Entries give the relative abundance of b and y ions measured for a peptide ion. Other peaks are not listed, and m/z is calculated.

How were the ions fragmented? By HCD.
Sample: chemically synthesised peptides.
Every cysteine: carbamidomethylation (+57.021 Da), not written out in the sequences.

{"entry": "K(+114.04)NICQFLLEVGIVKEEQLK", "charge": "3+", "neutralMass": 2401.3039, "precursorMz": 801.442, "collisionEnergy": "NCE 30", "mz": [1043.609, 967.027, 873.504, 774.436, 1023.569, 1142.678, 470.272, 1271.721, 522.308, 571.843, 905.430, 1018.514, 646.341, 509.761, 630.824, 1080.590, 147.113, 758.361, 636.364, 692.906, 822.982, 986.588, 1384.805, 357.188, 1260.641, 453.219, 566.303, 749.448, 1131.598, 260.197, 887.011, 517.298, 1072.064, 630.303, 708.869, 437.256, 388.255, 493.798, 943.514, 1416.730, 680.358, 878.993, 1008.035, 1359.709, 1497.889, 387.721], "intensity": [100, 74, 54, 52, 51, 38, 35, 35, 34, 34, 33, 33, 24, 23, 23, 23, 20, 19, 18, 18, 18, 18, 18, 17, 17, 15, 15, 15, 15, 14, 14, 11, 11, 9, 9, 8, 7, 7, 6, 6, 5, 5, 5, 5, 5, 4], "annotation": ["y9", "y16^2+", "y7", "y6", "y17^2+", "y10", "b3", "y11", "y9^2+", "y10^2+", "b6", "b7", "y5", "b7^2+", "b9^2+", "y18^2+", "y1", "b5", "y11^2+", "y12^2+", "y14^2+", "y8", "y12", "b2", "b9", "b6^2+", "b8^2+", "y13^2+", "b8", "y2", "y15^2+", "y4", "b17^2+", "b4", "b11^2+", "y7^2+", "y3", "y8^2+", "b15^2+", "b11", "b10^2+", "b14^2+", "b16^2+", "b10", "y13", "y6^2+"]}

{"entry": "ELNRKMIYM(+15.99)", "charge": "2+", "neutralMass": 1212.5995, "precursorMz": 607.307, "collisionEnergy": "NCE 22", "mz": [166.053, 885.497, 329.117, 1048.561, 524.784, 772.413, 442.201, 542.786, 641.373, 486.244, 971.480, 573.241], "intensity": [100, 100, 90, 48, 45, 33, 20, 17, 17, 10, 10, 9], "annotation": ["y1", "b7", "y2", "b8", "b8^2+", "b6", "y3", "y8^2+", "b5", "y7^2+", "y7", "y4"]}

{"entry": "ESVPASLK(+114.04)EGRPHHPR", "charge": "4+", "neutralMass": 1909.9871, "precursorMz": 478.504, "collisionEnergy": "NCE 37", "mz": [714.384, 749.903, 614.326, 428.736, 493.257, 272.172, 643.342, 670.868, 532.622, 175.119, 409.231, 217.082, 205.119, 798.429, 799.443, 856.465, 1227.645], "intensity": [100, 98, 47, 41, 40, 32, 27, 24, 15, 13, 11, 10, 7, 7, 7, 5, 3], "annotation": ["y11^2+", "y12^2+", "y9^2+", "y7^2+", "y8^2+", "y2", "y5", "y10^2+", "y13^3+", "y1", "y3", "b2", "y3^2+", "y13^2+", "y6", "y7", "y9"]}

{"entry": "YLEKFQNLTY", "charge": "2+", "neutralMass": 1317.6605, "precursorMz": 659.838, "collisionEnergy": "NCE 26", "mz": [283.129, 569.301, 1036.546, 923.462, 182.081, 277.155, 1042.520, 462.235, 518.777, 809.419, 1137.594, 406.197, 510.256, 913.478, 681.361, 534.292, 1155.604, 396.213, 405.213, 457.243, 578.306, 638.314, 785.383], "intensity": [100, 63, 57, 51, 43, 42, 38, 28, 21, 21, 16, 12, 12, 10, 9, 6, 6, 4, 2, 2, 2, 2, 1], "annotation": ["y2", "b9^2+", "b8", "b7", "y1", "b2", "y8", "b7^2+", "b8^2+", "b6", "b9", "b3", "y4", "y7", "b5", "b4", "y9", "y3", "b6^2+", "y7^2+", "y9^2+", "y5", "y6"]}

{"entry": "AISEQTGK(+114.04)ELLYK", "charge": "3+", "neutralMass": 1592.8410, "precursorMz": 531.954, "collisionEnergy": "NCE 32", "mz": [1065.594, 310.176, 964.546, 705.367, 185.128, 147.113, 665.387, 423.260, 536.344, 1193.652, 907.525, 597.330, 533.301, 454.266, 482.777, 661.851, 272.160, 761.909], "intensity": [100, 89, 89, 70, 57, 48, 42, 38, 30, 27, 23, 20, 10, 7, 6, 5, 4, 4], "annotation": ["y8", "y2", "y7", "y11^2+", "b2", "y1", "y5", "y3", "y4", "y9", "y6", "y9^2+", "y8^2+", "y6^2+", "y7^2+", "y10^2+", "b3", "y12^2+"]}

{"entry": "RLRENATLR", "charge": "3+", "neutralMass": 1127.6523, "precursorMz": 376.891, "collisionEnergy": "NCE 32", "mz": [175.119, 486.783, 288.203, 389.251, 460.288, 421.236, 574.331, 270.192, 430.241, 335.193, 370.712, 477.778, 213.650, 703.373, 278.172, 555.336], "intensity": [100, 62, 48, 48, 47, 34, 20, 17, 16, 15, 15, 15, 13, 13, 11, 5], "annotation": ["y1", "y8^2+", "y2", "y3", "y4", "b7^2+", "y5", "b2", "y7^2+", "b5^2+", "b6^2+", "b8^2+", "b3^2+", "y6", "b4^2+", "b4"]}

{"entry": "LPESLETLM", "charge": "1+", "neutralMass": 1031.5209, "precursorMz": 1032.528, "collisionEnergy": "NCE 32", "mz": [427.219, 669.345, 340.187, 770.393, 211.144, 540.303, 883.477, 919.444, 263.142, 493.233, 606.317, 150.058, 364.190], "intensity": [100, 61, 43, 42, 36, 30, 10, 9, 7, 7, 6, 4, 3], "annotation": ["b4", "b6", "b3", "b7", "b2", "b5", "b8", "y8", "y2", "y4", "y5", "y1", "y3"]}

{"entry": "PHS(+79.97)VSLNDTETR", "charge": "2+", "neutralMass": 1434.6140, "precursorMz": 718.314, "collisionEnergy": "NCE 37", "mz": [235.119, 935.443, 506.257, 276.167, 1034.511, 735.327, 175.119, 848.411, 669.788, 402.117, 1201.510, 405.209], "intensity": [100, 42, 34, 27, 25, 14, 10, 10, 7, 5, 3, 2], "annotation": ["b2", "y8", "y4", "y2", "y9", "y6", "y1", "y7", "y11^2+", "b3", "y10", "y3"]}

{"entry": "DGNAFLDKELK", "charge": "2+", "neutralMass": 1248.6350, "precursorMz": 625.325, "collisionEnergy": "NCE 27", "mz": [173.056, 147.113, 539.301, 260.197, 567.811, 1103.537, 990.453, 389.239, 1077.594, 745.445, 861.410, 1134.615, 482.279, 446.761], "intensity": [100, 77, 69, 64, 49, 39, 30, 29, 26, 24, 20, 15, 8, 5], "annotation": ["b2", "y1", "y9^2+", "y2", "y10^2+", "b10", "b9", "y3", "y9", "y6", "b8", "y10", "y8^2+", "y7^2+"]}

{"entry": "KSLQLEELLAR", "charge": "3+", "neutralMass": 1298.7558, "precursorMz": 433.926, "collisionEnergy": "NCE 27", "mz": [601.367, 359.240, 472.324, 246.156, 570.361, 457.277, 828.446, 730.409, 699.404, 175.119, 941.530, 236.666, 329.218, 422.250, 180.124, 229.142, 843.493, 216.134, 350.205, 285.684, 414.727], "intensity": [100, 96, 69, 52, 50, 38, 36, 26, 22, 20, 8, 7, 7, 7, 6, 4, 4, 3, 3, 2, 1], "annotation": ["y5", "y3", "y4", "y2", "b5", "b4", "b7", "y6", "b6", "y1", "b8", "y4^2+", "b3", "y7^2+", "y3^2+", "b4^2+", "y7", "b2", "b6^2+", "b5^2+", "b7^2+"]}

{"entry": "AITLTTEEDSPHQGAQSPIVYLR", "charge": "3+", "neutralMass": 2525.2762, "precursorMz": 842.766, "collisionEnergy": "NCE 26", "mz": [1064.519, 1013.995, 1171.585, 963.471, 1121.061, 286.176, 898.950, 185.128, 776.915, 733.399, 834.429, 1103.621, 684.873, 760.472, 500.308, 847.504, 451.266, 1231.679, 399.260, 975.562, 175.119, 1465.791, 288.203, 550.335, 1552.823], "intensity": [100, 69, 55, 32, 29, 27, 22, 21, 16, 15, 15, 12, 9, 8, 7, 6, 5, 5, 4, 4, 3, 3, 2, 2, 1], "annotation": ["y19^2+", "y18^2+", "y21^2+", "y17^2+", "y20^2+", "b3", "y16^2+", "b2", "y14^2+", "y13^2+", "y15^2+", "y10", "y12^2+", "y6", "b5", "y7", "y3", "y11", "b4", "y8", "y1", "y13", "y2", "y4", "y14"]}

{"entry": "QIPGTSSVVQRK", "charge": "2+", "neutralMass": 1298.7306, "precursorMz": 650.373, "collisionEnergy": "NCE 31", "mz": [529.801, 1058.595, 242.150, 803.473, 961.543, 716.441, 481.275, 904.521, 431.272, 452.764, 586.343, 629.409, 147.113, 303.214], "intensity": [100, 63, 12, 6, 6, 4, 3, 3, 2, 2, 2, 2, 1, 1], "annotation": ["y10^2+", "y10", "b2", "y7", "y9", "y6", "y9^2+", "y8", "y3", "y8^2+", "y11^2+", "y5", "y1", "y2"]}

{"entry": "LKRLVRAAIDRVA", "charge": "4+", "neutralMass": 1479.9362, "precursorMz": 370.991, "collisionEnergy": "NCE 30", "mz": [456.625, 460.251, 413.926, 454.811, 431.614, 345.224, 542.335, 573.336, 485.793, 715.410, 419.293, 568.867], "intensity": [100, 11, 10, 8, 6, 5, 3, 3, 2, 2, 1, 1], "annotation": ["y12^3+", "y4", "y11^3+", "b8^2+", "b11^3+", "y3", "y10^2+", "y5", "y9^2+", "y7", "b7^2+", "b10^2+"]}